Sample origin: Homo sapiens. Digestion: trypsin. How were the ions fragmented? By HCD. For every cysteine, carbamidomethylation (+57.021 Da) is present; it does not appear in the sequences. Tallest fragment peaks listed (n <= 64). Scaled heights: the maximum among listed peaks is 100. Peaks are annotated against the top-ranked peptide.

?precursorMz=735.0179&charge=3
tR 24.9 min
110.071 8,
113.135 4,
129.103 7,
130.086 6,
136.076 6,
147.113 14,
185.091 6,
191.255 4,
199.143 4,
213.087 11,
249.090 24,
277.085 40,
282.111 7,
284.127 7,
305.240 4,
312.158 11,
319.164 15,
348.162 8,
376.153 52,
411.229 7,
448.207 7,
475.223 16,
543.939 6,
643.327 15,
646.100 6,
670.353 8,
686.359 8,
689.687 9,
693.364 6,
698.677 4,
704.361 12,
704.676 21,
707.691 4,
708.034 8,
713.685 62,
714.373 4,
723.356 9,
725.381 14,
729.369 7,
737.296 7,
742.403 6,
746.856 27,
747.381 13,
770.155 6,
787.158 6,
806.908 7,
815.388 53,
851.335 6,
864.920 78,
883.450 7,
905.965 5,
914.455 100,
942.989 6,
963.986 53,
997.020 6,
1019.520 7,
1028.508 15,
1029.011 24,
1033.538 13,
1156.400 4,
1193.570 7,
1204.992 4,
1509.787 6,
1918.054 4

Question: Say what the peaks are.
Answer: y16++ (914.455); y15++ (864.920); precursor-CH4SO+++ (713.685); y14++ (815.388); y17++ (963.986); b3+ (376.153); b2+ (277.085); y13++ (746.856); a2+ (249.090); y18++ 13C (1029.011); b4+ (475.223); y3+ (319.164); y18++ (1028.508); y1+ (147.113); b13-NH3++ (725.381); b2-CH4SO+ (213.087); b3-CH4SO+ (312.158); Imm-H (110.071); a3+ (348.162); y1-H2O+ (129.103); y4+ (448.207); y1-NH3+ (130.086); int VV (199.143)

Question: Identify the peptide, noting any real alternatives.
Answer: {"M[+15.9949]EVVVHGRLTTINCEEGDK": "99%"}

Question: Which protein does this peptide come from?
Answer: Gamma-interferon-inducible protein 16 (IFI16, Q16666), residues 714 to 732.

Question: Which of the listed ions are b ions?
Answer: b2, b3 and b4.

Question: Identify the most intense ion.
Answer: m/z 914.455 corresponds to y16++, i.e. the last 16 residues (VVHGRLTTINCEEGDK), charge 2+.